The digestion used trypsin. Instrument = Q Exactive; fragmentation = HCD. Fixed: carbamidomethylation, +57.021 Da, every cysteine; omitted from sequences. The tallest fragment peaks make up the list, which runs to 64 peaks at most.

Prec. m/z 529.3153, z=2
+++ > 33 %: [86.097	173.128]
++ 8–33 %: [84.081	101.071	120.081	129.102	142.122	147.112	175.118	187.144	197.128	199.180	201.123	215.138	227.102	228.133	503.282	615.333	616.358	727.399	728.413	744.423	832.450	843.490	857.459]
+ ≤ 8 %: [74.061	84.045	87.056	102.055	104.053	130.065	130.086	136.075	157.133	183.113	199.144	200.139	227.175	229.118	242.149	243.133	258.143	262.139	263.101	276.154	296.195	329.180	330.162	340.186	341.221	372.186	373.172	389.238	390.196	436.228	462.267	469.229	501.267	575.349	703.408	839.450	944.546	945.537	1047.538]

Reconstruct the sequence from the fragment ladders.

The precursor's neutral mass is 1056.616 Da, given m/z 529.3153 and charge 2+.

Beginning at water plus a proton (19.018), read the y ions from the C-terminus:
y1 147.112: +128.094 = K
y2 262.139: +115.027 = D
y3 390.196: +128.057 = Q
y4 503.282: +113.086 = L/I
y5 616.358: +113.076 = L/I
y6 744.423: +128.065 = Q
y7 843.490: +99.067 = V
y8 944.546: +101.056 = T
Difference between MH+ and the last y ion: 113.08 = L/I

The sequence assigned to this spectrum is ITVQLLQDK, and its computed mass is 1056.618 Da. The ladders do not distinguish L from I.

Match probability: 0.99
What each peak is: 86.10 immonium L/I, 129.10 y1-H2O, 187.14 a2, 215.14 b2, 616.36 y5, 101.07 immonium Q, 843.49 y7, 197.13 b2-H2O, 147.11 y1, 744.42 y6, 503.28 y4, 727.40 y6-NH3, 84.08 immonium K-NH3, 390.20 y3, 84.05 immonium Q-NH3, 262.14 y2, 296.20 b3-H2O, 944.55 y8, 130.09 y1-NH3, 329.18 int. TVQ, 74.06 immonium T, 372.19 y3-H2O, 373.17 y3-NH3
Probably mixed in: TVELPELEK (2+), giving 201.12 b2, 276.15 y2, 389.24 y3, 615.33 y5, 728.41 y6, 857.46 y7